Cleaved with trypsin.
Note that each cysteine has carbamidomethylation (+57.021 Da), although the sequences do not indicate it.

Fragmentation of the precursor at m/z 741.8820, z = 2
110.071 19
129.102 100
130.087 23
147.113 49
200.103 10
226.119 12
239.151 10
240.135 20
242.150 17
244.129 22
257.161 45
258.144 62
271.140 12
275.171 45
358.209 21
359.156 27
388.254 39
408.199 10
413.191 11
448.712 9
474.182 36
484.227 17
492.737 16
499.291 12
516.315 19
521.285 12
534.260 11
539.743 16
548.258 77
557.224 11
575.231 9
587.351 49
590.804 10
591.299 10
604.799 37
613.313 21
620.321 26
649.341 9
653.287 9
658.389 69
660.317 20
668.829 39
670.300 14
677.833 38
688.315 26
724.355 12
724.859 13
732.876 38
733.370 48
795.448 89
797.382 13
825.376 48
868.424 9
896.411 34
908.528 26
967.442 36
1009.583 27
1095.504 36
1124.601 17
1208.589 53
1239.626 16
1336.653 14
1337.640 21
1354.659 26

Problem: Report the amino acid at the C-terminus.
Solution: Lysine, i.e. K.

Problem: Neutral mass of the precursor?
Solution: Subtract 1.00728 from the m/z and multiply the result by 2: 1481.749 Da.

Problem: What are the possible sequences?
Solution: KDDDTLHAAQLQK
Match probability: 99%

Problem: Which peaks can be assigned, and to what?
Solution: 110.071 = immonium H, 129.102 = y1-H2O+, 130.087 = y1-NH3+, 147.113 = y1+, 200.103 = internal AQ, 226.119 = b2-H2O+, 242.150 = internal QL, 244.129 = b2+, 257.161 = y2-H2O+, 258.144 = y2-NH3+, 271.140 = internal AAQ, 275.171 = y2+, 359.156 = b3+, 388.254 = y3+, 408.199 = internal HAAQ, 413.191 = b7++, 448.712 = b8++, 474.182 = b4+, 484.227 = b9++, 499.291 = y4-NH3+, 516.315 = y4+, 539.743 = b10-NH3++, 548.258 = b10++, 557.224 = b5-H2O+, 575.231 = b5+, 587.351 = y5+, 604.799 = b11++, 620.321 = y11++, 658.389 = y6+, 660.317 = b12-NH3++, 668.829 = b12++, 670.300 = b6-H2O+, 677.833 = y12++, 688.315 = b6+, 732.876 = precursor-H2O++, 733.370 = precursor-NH3++, 795.448 = y7+, 797.382 = a7+, 825.376 = b7+, 896.411 = b8+, 908.528 = y8+, 967.442 = b9+, 1009.583 = y9+, 1095.504 = b10+, 1124.601 = y10+, 1208.589 = b11+, 1239.626 = y11+, 1336.653 = b12+, 1337.640 = y12-NH3+, 1354.659 = y12+

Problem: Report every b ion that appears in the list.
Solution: b2, b3, b4, b5, b6, b7, b8, b9, b10, b11 and b12.

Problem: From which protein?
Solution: Class I SAM-dependent methyltransferase (F7209_04370, A0ABD6HIG3, Helicobacter pylori), residues 137 to 149; the same sequence is also encoded elsewhere (other genes: 24).